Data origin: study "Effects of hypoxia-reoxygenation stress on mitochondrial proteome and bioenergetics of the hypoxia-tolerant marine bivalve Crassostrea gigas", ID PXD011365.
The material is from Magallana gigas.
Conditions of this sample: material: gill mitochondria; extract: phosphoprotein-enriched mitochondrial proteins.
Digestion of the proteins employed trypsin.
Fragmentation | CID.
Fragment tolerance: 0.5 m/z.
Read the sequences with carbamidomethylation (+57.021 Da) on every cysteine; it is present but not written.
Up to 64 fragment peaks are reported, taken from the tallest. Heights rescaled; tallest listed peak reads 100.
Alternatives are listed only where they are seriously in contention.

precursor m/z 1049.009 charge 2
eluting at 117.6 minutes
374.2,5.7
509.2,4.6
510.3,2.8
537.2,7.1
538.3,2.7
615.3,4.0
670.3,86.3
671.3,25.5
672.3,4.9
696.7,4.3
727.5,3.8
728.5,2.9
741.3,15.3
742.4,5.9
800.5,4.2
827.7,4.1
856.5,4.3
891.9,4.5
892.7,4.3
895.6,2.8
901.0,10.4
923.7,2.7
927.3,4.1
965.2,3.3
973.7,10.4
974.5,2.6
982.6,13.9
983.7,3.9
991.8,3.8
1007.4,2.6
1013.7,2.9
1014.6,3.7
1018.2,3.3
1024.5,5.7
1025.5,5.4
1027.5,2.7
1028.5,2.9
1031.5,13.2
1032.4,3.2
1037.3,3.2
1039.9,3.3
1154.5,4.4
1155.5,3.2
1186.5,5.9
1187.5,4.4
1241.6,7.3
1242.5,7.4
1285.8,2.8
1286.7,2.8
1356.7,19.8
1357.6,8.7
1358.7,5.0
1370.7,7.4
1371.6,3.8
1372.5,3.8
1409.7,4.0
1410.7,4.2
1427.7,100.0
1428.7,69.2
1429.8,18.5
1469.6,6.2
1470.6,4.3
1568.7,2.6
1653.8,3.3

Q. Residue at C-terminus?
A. Aspartate (D)

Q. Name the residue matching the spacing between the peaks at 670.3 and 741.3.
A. Observed 71.0, residue mass 71.0, matched to alanine (A).

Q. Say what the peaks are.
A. y5 670.3 | y5+i 671.3 | b7 727.5 | y6 741.3 | y6+i 742.4 | b8 856.5 | b17²⁺ 901.0 | y8 927.3 | b18-H2O²⁺ 973.7 | b18²⁺ 982.6 | a10 1014.6 | b10-H2O 1024.5 | y10 1154.5 | y10+i 1155.5 | y11 1241.6 | b12 1285.8 | b12+i 1286.7 | b13 1356.7 | b13+i 1357.6 | y12 1370.7 | y12+i 1371.6 | b14-H2O 1409.7 | b14-NH3 1410.7 | b14 1427.7 | b14+i 1428.7 | y13 1469.6 | y13+i 1470.6 | y14 1568.7 | b16 1653.8

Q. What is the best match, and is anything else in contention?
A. LQTGEVVESVKDAAPEFYD
Certainty: 0.99

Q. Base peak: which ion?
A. m/z 1427.7, ion b14, the first 14 residues (LQTGEVVESVKDAA), charge 1+.

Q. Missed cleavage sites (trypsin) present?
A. 1; cleavage was missed after K11.

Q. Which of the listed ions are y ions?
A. y5, y6, y8, y10, y11, y12, y13 and y14.

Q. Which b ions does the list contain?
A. b7, b8, b12, b13, b14, b16, b17 and b18.